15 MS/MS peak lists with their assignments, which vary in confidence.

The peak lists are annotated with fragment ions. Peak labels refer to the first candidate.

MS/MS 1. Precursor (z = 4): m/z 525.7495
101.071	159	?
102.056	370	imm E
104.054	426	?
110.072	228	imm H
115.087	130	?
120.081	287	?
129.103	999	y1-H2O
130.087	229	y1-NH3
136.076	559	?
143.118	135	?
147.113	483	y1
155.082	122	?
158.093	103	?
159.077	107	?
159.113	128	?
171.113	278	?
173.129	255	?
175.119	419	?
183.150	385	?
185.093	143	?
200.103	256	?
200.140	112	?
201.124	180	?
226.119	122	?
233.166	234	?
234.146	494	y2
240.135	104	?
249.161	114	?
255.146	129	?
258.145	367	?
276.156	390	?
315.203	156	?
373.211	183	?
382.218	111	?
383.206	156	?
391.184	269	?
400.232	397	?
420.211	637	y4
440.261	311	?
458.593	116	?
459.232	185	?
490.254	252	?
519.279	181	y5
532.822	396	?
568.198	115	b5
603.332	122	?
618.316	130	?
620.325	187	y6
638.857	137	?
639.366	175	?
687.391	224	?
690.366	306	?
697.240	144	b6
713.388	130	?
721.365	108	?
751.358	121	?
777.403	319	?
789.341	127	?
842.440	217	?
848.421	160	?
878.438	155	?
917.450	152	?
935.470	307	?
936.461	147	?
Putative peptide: AEDHDEKPISVEETVGESK selected as M+1
Match confidence: probable, 90%

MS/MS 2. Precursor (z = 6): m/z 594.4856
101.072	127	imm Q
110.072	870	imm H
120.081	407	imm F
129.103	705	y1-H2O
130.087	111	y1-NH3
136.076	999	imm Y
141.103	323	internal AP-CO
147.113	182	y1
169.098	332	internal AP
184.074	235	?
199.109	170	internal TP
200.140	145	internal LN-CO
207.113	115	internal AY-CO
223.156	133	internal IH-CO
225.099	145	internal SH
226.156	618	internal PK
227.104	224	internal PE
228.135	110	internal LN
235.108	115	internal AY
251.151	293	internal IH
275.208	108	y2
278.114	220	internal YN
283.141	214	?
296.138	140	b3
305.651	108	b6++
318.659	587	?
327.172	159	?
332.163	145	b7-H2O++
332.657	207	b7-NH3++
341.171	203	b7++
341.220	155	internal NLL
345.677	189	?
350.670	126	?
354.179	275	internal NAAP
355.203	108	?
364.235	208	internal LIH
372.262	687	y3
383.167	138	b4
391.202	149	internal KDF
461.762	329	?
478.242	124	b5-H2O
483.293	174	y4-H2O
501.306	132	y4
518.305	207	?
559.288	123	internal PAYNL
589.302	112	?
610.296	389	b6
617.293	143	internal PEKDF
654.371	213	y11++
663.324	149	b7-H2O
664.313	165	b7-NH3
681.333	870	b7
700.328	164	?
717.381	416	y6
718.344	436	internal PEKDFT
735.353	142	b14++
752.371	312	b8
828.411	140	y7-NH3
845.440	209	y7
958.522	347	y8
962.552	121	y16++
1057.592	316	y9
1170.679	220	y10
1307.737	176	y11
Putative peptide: ASHSLNAAPEKDFTPAYNLLIHLVLQSEEPKK selected as M+1
Match confidence: secure, 98%

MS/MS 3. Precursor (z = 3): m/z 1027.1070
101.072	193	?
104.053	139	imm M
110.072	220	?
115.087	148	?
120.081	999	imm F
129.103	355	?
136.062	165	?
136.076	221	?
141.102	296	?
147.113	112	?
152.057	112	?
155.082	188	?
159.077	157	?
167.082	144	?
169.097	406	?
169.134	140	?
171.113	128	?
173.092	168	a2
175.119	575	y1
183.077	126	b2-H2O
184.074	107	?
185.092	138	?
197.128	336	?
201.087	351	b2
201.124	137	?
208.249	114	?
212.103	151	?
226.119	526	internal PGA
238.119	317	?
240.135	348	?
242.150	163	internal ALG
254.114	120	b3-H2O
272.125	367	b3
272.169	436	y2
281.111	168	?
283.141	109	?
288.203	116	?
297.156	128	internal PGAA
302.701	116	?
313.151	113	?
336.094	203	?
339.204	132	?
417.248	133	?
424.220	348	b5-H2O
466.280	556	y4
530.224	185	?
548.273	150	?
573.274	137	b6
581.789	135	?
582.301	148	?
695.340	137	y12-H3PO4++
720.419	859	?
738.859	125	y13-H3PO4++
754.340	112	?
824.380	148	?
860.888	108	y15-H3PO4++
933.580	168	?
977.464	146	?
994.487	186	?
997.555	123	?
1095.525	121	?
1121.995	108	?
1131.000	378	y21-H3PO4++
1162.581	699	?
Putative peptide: EAALGMFPGAAEDEDSEDDDT(+79.97)PRIPPPR selected as M+1
Match confidence: uncertain, 60%
Close rivals: EAALGMFPGAAEDEDS(+79.97)EDDDTPRIPPPR selected as M+1 (outside chance, 30%)

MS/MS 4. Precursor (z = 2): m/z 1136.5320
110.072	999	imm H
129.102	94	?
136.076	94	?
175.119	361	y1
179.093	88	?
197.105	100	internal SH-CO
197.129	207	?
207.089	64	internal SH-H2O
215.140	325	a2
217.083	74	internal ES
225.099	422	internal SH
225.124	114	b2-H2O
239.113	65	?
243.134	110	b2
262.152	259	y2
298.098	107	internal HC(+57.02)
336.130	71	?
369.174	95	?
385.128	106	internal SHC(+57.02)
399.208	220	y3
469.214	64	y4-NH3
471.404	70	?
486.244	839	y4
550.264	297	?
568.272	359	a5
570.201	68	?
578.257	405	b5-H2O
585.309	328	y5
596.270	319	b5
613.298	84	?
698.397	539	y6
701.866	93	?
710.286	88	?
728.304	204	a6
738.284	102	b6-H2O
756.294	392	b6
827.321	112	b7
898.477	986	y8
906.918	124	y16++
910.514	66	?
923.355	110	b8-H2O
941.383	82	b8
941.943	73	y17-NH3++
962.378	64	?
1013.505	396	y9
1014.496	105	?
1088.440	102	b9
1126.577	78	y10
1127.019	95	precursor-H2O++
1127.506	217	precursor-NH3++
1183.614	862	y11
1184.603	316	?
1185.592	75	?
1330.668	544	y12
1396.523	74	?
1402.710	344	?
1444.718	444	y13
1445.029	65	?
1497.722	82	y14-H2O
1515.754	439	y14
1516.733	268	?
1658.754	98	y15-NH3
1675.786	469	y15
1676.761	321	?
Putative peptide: EIESHC(+57.02)ANFGLDAELVSHSR selected as M+1
Match confidence: secure, 99%

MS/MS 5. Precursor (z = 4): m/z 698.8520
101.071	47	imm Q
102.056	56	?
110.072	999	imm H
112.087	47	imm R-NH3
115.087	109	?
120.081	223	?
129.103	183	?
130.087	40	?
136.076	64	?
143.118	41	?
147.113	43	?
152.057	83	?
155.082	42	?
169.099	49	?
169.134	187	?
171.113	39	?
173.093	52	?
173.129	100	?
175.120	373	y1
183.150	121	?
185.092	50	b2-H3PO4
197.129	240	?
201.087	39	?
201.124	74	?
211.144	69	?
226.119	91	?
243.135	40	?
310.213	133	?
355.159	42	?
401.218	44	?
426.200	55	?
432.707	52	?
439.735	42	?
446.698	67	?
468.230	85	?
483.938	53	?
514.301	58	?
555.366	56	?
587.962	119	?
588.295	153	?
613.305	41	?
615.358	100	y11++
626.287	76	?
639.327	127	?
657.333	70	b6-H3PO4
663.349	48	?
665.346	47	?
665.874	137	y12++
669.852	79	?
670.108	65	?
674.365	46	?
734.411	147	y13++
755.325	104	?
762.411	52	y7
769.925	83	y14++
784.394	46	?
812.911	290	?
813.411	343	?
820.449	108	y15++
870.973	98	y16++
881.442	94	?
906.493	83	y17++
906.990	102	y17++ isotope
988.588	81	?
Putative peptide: TT(+79.97)SRTQPQATTAHTTLPRPSTSSKR selected as M+1
Match confidence: uncertain, 50%
Close rivals: TTS(+79.97)RTQPQATTAHTTLPRPSTSSKR selected as M+1 (outside chance, 20%); T(+79.97)TSRTQPQATTAHTTLPRPSTSSKR selected as M+1 (outside chance, 15%); TTSRT(+79.97)QPQATTAHTTLPRPSTSSKR selected as M+1 (outside chance, 10%)

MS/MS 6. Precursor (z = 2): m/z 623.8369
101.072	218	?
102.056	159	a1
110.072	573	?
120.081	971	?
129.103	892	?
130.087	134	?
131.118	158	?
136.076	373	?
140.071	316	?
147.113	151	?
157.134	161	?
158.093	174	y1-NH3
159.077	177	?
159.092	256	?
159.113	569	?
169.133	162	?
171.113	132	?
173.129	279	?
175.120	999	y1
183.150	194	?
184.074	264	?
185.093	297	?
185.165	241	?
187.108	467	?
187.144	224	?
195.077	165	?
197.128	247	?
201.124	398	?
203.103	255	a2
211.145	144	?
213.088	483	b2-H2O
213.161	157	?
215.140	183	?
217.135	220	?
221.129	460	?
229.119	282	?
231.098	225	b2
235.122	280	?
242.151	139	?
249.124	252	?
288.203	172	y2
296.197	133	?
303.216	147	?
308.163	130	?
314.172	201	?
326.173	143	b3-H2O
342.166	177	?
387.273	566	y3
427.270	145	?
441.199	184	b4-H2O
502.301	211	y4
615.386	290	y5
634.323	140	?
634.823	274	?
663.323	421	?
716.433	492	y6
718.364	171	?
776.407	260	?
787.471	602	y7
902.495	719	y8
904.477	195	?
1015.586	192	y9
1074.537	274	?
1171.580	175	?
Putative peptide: ETIDATLDVLR selected as M+1
Match confidence: secure, 99%

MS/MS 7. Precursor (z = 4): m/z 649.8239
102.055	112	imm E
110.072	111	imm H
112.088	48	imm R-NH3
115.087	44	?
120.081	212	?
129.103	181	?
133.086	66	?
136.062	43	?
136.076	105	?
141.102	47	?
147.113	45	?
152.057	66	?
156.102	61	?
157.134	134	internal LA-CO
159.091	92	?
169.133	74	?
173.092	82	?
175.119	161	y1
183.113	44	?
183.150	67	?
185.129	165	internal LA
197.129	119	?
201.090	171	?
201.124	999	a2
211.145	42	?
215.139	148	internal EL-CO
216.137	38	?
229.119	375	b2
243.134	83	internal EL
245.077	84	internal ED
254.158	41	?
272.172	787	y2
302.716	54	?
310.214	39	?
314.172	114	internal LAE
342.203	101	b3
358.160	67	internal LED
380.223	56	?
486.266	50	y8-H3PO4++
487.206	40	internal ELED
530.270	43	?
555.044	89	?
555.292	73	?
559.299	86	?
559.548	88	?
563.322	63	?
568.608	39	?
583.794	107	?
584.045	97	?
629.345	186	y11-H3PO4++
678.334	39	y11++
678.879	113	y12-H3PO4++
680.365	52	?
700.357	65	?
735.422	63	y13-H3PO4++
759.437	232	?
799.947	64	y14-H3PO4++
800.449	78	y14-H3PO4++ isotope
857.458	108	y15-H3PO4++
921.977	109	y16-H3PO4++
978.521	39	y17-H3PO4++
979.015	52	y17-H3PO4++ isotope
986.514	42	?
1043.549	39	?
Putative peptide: DILAELEDELVSKAPERPHT(+79.97)PR selected as M+1
Match confidence: favoured, 75%
Close rivals: DILAELEDELVS(+79.97)KAPERPHTPR selected as M+1 (outside chance, 25%)

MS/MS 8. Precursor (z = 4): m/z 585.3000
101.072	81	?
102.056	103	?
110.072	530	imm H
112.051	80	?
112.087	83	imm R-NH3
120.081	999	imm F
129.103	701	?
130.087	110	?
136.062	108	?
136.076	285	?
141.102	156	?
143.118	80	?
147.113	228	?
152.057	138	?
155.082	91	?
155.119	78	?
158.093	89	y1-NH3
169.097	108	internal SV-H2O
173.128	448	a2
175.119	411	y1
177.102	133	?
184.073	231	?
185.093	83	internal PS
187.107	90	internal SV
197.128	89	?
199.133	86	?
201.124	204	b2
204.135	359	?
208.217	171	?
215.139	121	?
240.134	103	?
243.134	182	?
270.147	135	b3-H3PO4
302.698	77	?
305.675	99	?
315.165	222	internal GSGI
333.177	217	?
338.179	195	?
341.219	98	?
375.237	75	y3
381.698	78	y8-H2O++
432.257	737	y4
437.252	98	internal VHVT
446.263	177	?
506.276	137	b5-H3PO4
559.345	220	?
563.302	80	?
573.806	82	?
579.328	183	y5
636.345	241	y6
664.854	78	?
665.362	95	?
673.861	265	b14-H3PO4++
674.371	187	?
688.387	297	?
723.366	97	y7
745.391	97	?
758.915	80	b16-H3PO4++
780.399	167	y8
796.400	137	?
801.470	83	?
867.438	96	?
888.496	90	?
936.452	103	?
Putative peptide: SLS(+79.97)VHVTRPSVGSGIGSGFGSIR selected as M+1
Match confidence: uncertain, 60%
Close rivals: SLSVHVTRPS(+79.97)VGSGIGSGFGSIR selected as M+1 (outside chance, 15%); SLSVHVTRPSVGS(+79.97)GIGSGFGSIR selected as M+1 (outside chance, 10%); SLSVHVT(+79.97)RPSVGSGIGSGFGSIR selected as M+1 (outside chance, 5%)

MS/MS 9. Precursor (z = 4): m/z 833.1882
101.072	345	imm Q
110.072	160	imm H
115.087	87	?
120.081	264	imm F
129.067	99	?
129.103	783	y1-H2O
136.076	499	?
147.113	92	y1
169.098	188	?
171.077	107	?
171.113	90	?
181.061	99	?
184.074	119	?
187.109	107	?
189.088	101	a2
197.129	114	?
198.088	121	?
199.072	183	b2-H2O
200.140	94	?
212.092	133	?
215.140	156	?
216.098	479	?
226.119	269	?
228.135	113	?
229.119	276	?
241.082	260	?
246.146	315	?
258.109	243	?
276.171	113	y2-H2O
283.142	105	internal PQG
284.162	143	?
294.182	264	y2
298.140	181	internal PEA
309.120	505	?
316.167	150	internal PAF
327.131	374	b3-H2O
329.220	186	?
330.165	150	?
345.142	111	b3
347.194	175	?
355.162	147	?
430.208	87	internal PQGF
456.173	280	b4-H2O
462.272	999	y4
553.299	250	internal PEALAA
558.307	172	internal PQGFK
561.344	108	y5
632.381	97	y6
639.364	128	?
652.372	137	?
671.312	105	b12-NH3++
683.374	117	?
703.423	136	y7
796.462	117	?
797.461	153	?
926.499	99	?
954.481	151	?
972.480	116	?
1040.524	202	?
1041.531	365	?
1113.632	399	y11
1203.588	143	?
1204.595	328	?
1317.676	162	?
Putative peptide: ESQEIGSEFHLTSLPQGFKVPEALAAVPAFK selected as M+2
Match confidence: probable, 85%

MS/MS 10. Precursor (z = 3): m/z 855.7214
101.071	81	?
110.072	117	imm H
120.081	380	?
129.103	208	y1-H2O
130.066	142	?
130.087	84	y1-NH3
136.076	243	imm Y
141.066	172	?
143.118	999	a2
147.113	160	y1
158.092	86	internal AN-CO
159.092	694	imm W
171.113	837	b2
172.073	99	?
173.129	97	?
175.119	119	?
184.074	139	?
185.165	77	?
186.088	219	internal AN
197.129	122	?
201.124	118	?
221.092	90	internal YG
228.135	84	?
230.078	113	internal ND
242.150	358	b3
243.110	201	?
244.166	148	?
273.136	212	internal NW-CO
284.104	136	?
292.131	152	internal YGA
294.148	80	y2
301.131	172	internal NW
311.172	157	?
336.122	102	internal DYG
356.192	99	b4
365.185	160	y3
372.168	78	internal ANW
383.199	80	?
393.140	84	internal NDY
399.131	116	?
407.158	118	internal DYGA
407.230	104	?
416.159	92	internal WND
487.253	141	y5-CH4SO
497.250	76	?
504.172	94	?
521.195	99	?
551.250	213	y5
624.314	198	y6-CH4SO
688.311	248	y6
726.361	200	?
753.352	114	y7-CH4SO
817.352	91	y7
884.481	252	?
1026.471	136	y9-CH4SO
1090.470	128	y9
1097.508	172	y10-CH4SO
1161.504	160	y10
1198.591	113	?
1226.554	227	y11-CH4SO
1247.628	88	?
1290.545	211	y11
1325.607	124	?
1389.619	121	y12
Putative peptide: AVANWNDYGALVEAC(+57.02)IEHGEAM(+15.99)K selected as M+1
Match confidence: favoured, 80%
Close rivals: AVANWN(+0.98)DYGALVEAC(+57.02)IEHGEAM(+15.99)K (outside chance, 15%)

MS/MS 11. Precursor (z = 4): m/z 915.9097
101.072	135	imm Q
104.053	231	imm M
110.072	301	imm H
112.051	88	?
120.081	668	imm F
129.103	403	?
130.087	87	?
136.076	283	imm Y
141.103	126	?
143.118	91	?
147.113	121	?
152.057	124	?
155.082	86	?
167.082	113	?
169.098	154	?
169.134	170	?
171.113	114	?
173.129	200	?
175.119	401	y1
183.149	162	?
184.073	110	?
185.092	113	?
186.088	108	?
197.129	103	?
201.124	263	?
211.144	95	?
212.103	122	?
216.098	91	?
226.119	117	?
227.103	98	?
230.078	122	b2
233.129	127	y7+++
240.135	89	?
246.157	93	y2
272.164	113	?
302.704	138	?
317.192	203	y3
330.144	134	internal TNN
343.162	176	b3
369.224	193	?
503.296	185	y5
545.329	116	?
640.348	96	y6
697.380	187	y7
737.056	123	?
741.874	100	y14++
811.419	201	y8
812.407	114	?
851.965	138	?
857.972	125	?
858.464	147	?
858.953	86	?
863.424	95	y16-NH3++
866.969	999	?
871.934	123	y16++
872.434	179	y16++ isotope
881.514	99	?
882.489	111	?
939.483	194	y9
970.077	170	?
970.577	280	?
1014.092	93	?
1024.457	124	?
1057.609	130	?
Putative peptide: NDLMSHSTFSSGIMGNAS(+79.97)PYTTNNLQNGHSVAAR selected as M+1
Match confidence: outside chance, 35%
Close rivals: NDLMSHS(+79.97)TFSSGIMGNASPYTTNNLQNGHSVAAR selected as M+1 (outside chance, 15%); NDLMSHSTFS(+79.97)SGIMGNASPYTTNNLQNGHSVAAR selected as M+1 (outside chance, 10%); NDLMS(+79.97)HSTFSSGIMGNASPYTTNNLQNGHSVAAR selected as M+1 (outside chance, 10%)

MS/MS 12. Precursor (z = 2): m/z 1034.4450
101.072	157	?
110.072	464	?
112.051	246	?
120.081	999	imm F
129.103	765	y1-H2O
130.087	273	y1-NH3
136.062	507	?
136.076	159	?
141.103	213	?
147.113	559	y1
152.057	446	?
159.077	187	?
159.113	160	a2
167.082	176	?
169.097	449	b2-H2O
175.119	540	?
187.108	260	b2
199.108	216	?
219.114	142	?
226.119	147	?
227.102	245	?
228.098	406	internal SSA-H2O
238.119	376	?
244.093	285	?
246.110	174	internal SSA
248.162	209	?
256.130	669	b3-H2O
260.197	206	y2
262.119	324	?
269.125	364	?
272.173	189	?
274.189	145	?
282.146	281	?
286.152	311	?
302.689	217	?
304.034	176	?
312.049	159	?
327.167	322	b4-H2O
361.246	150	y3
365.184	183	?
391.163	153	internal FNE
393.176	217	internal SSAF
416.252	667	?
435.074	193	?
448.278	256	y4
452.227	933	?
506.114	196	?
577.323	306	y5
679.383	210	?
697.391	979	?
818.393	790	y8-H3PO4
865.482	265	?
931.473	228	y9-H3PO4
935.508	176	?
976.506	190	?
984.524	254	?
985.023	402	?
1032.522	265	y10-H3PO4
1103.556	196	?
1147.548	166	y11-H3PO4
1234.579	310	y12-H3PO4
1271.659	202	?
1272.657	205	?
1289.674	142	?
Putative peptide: VSSAFNESDTLGS(+79.97)DESTLK selected as M+1
Match confidence: secure, 98%

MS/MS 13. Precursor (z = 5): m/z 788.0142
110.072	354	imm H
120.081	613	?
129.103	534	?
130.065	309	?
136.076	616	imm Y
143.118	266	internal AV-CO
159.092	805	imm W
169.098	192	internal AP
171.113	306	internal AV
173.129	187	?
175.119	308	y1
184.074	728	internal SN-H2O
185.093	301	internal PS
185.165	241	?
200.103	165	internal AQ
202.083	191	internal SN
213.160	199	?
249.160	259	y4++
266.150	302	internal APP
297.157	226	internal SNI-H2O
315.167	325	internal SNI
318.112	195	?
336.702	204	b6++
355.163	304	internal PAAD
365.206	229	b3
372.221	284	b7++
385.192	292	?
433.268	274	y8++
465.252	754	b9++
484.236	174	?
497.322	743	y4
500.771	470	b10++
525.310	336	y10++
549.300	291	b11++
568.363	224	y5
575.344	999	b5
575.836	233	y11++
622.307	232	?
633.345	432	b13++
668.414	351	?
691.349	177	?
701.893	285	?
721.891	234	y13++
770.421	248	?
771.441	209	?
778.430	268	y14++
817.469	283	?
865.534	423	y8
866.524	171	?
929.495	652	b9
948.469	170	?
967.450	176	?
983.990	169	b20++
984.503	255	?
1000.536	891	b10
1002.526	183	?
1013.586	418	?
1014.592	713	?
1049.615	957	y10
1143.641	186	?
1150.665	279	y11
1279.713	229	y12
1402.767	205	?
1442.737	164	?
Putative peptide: RHAPLPAADAPPAWSSAQAAVSNILYETPSPSLAPPKR selected as M+1
Match confidence: uncertain, 50%
Close rivals: RHAPLPAADAPPAWSSAQAAVSN(+0.98)ILYETPSPSLAPPKR (uncertain, 40%)

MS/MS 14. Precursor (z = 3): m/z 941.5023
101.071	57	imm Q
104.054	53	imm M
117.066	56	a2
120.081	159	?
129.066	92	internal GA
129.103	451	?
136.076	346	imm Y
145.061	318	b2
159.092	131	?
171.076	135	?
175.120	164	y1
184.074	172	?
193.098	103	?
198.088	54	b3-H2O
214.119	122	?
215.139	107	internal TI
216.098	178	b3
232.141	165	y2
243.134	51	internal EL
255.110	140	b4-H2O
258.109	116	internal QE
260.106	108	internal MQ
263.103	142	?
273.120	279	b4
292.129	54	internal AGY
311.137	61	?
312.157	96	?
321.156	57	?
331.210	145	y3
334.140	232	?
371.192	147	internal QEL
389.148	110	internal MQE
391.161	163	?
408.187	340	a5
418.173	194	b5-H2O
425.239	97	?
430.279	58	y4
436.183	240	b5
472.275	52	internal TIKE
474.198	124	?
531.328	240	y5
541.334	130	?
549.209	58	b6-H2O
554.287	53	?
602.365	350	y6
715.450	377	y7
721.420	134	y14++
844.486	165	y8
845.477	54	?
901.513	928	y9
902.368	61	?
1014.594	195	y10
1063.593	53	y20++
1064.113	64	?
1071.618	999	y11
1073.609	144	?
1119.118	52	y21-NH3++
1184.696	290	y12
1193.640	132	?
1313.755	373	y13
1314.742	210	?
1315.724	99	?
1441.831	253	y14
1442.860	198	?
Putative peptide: SGAGYMQELLDTIKEIGIGELATVVGR selected as M+2
Match confidence: probable, 90%
Close rivals: SGAGYMQ(+0.98)ELLDTIKEIGIGELATVVGR selected as M+1 (outside chance, 5%)

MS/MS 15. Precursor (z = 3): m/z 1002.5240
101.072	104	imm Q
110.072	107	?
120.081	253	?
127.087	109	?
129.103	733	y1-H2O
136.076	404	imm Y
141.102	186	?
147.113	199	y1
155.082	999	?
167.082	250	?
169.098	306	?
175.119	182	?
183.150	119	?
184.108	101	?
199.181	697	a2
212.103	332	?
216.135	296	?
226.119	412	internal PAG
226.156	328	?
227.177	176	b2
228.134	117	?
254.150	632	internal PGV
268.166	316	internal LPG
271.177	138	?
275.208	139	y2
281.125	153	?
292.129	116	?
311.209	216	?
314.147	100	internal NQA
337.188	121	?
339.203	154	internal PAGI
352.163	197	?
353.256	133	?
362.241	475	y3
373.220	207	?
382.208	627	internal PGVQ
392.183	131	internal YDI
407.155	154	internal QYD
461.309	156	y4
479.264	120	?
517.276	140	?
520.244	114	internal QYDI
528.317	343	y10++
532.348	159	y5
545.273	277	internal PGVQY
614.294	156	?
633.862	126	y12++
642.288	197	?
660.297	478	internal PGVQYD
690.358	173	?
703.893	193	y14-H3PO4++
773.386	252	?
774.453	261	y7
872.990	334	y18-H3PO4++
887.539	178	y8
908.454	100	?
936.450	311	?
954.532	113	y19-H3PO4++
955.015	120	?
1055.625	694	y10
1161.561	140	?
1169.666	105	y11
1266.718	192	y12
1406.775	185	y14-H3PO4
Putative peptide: LLPGVQYDIYPAGIAS(+79.97)PNPALNQAVSKK selected as M+1
Match confidence: secure, 98%

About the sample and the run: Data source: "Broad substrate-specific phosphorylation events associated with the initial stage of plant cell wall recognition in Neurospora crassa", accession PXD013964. Organism(s): Neurospora crassa. The digestion used trypsin. Acquisition was done on Q Exactive.